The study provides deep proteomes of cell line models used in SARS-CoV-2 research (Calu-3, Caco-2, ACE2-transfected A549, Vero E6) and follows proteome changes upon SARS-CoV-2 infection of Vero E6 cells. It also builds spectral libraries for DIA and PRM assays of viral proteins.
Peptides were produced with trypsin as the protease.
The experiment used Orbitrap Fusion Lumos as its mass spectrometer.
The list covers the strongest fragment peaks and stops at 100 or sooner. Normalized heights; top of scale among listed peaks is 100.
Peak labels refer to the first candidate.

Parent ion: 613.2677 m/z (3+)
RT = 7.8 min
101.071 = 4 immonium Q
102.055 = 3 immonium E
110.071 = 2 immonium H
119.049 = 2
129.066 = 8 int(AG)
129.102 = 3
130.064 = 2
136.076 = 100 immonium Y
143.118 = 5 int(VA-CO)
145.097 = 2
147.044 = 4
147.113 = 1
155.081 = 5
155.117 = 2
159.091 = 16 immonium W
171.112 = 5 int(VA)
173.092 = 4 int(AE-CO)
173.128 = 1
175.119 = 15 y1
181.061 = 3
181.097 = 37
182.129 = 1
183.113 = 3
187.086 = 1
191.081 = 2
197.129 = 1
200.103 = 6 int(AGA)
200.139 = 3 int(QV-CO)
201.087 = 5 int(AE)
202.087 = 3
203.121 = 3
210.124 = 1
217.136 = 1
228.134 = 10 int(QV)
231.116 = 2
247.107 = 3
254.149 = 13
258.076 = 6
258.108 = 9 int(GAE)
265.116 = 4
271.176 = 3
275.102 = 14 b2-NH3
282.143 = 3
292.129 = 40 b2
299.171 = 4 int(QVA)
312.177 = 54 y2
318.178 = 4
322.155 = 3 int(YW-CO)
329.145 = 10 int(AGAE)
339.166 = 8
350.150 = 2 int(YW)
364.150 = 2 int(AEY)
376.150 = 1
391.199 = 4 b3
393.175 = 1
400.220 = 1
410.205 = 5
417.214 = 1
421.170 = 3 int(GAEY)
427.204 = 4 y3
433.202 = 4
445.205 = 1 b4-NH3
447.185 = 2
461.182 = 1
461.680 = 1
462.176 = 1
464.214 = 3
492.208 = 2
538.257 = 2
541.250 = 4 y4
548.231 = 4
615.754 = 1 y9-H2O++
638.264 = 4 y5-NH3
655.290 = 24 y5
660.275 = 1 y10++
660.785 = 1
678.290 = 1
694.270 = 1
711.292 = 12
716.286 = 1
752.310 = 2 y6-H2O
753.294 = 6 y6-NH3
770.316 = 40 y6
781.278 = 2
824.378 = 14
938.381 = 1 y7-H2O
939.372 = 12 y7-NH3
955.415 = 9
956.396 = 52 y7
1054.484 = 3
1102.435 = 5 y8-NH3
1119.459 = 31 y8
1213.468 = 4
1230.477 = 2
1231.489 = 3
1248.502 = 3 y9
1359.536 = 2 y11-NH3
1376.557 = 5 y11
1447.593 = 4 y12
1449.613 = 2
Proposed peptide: YQVAGAEYWDNNDHR
Confidence: 99%
PTMs: none
Formula: C80H108N24O27
Monoisotopic mass: 1836.7816 Da
Cleavages seen: 13 of 14
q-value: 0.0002